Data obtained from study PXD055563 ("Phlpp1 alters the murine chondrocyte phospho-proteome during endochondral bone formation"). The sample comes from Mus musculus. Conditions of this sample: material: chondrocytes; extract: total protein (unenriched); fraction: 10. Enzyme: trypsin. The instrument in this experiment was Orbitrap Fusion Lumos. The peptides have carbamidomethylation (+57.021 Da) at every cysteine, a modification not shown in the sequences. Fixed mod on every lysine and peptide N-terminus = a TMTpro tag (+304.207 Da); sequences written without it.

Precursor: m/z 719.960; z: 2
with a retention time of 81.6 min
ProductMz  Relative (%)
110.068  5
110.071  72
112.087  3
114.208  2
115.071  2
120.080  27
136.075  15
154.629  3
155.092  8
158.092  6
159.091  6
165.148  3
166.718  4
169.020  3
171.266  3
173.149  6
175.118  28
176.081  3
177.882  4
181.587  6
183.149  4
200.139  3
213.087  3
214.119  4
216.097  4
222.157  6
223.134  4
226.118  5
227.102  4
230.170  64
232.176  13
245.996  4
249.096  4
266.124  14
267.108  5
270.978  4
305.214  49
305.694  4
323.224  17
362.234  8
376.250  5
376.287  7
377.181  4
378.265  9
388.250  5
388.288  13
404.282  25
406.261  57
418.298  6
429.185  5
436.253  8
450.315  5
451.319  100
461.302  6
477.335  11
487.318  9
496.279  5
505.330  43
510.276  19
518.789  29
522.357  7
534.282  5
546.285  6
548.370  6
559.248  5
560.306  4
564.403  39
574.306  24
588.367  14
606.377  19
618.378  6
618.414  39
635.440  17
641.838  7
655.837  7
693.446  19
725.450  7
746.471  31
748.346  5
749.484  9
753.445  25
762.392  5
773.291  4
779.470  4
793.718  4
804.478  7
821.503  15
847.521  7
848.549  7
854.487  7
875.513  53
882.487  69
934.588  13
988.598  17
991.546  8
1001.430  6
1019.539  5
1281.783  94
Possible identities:
- TVLQEIK (85%)
- TVLQELK (10%)
Modified residues: only the fixed ones
Formula: C53[13C]14H117N11[15N]4O18
Matched intensity: 36%
Bond coverage: 6 of 6
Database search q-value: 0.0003
Matched peaks, assuming the first: [(305.214, "cleaved tag"), (378.265, "a1"), (406.261, "b1"), (451.319, "y1"), (477.335, "a2"), (487.318, "b2-H2O"), (505.330, "b2"), (564.403, "y2"), (618.414, "b3"), (693.446, "y3"), (746.471, "b4"), (804.478, "y4-NH3"), (821.503, "y4"), (847.521, "a5"), (875.513, "b5"), (934.588, "y5"), (988.598, "b6")]
Probably mixed in: VTTFEHQYVNAIK, 3+, precursor 720.08. Ions: b3 606.377, y3 635.440, y4 749.484, b4 753.445, y5 848.549, b5 882.487, b6 1019.539